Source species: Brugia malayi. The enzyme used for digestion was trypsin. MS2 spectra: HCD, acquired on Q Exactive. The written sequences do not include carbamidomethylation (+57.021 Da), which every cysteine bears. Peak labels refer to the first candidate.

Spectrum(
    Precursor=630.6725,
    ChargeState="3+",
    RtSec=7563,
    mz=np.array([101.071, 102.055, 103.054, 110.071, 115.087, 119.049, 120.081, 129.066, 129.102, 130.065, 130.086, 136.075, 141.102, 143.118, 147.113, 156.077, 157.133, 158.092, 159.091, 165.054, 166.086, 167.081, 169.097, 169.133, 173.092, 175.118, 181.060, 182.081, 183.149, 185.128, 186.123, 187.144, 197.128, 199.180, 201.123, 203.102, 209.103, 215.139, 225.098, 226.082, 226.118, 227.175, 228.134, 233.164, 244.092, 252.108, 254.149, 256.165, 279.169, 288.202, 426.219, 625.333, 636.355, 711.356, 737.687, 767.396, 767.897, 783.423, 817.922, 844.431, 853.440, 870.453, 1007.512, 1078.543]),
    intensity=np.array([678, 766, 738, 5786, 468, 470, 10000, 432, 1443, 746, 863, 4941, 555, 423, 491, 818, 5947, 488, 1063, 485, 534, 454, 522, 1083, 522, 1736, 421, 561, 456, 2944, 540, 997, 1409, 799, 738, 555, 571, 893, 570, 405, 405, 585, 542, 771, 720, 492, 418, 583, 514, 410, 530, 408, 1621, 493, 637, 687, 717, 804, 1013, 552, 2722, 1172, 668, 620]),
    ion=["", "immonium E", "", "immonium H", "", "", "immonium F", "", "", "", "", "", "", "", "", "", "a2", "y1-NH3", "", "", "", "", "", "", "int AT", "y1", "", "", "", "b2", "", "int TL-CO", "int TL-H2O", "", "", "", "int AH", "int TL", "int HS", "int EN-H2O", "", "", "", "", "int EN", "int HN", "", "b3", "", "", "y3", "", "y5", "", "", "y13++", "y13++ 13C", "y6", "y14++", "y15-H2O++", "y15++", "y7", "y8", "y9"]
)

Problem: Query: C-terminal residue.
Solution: Arginine (R)

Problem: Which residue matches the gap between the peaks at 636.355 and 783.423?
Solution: Observed 147.068, residue mass 147.068, matched to phenylalanine (F).

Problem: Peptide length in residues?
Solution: Residue count: 17.

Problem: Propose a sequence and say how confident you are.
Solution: ALATLENVAHSFPIHNR
Estimated probability: 0.99

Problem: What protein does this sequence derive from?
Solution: T-complex protein 1 subunit epsilon (Bma-cct-5, A0A4E9F855), residues 147 to 163.